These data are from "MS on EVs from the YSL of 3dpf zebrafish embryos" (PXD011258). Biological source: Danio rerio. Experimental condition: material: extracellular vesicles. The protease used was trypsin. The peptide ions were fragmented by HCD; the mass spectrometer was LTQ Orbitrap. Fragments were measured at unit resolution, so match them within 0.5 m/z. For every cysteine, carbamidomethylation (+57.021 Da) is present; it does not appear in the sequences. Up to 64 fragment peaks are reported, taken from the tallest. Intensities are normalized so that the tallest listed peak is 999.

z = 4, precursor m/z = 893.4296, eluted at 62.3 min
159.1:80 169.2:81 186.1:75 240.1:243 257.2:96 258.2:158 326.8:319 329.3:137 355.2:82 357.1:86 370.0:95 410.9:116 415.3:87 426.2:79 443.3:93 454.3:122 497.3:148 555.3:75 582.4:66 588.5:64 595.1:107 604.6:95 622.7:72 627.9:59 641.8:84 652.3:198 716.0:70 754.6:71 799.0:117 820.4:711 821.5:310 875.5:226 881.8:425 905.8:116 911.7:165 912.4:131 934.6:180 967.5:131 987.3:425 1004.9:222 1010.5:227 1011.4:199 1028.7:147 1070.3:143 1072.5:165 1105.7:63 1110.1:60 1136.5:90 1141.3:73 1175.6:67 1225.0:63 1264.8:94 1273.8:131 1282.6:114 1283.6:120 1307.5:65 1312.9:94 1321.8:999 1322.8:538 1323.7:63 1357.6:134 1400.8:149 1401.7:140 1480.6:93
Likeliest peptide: VSAVNAAGTSAPSDASQYAHCKDPTYTPAPPSVPR (90%)
Modifications: only the fixed ones
Molecular formula: C153H236N44O53S
Monoisotopic mass: 3569.6845 Da
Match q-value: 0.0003
Organism: Danio rerio
Neutral mass: 3569.689 Da
Residues the ladder does not order: V1-A3, N5-A6, G8-T9, P12-D23, P24-T27, P28-A29, P31-S32, V33-R35
Ions assigned: 1321.8 [y24²⁺], 820.4 [y8], 881.8 [y24³⁺], 987.3 [y28³⁺], 326.8 [y6²⁺], 821.5 [y8 M+1], 240.1 [b3-H2O], 1010.5 [y29³⁺], 652.3 [y6], 1072.5 [y31³⁺], 258.2 [b3], 1400.8 [y26²⁺], 329.3 [a4], 1357.6 [y25²⁺], 912.4 [b11-NH3 or y16²⁺], 454.3 [b5-NH3], 410.9 [y8²⁺], 1282.6 [y12], 595.1 [b7-H2O], 443.3 [a5], 357.1 [b4], 641.8 [y12²⁺], 159.1 [a2], 555.3 [y5], 186.1 [y3²⁺]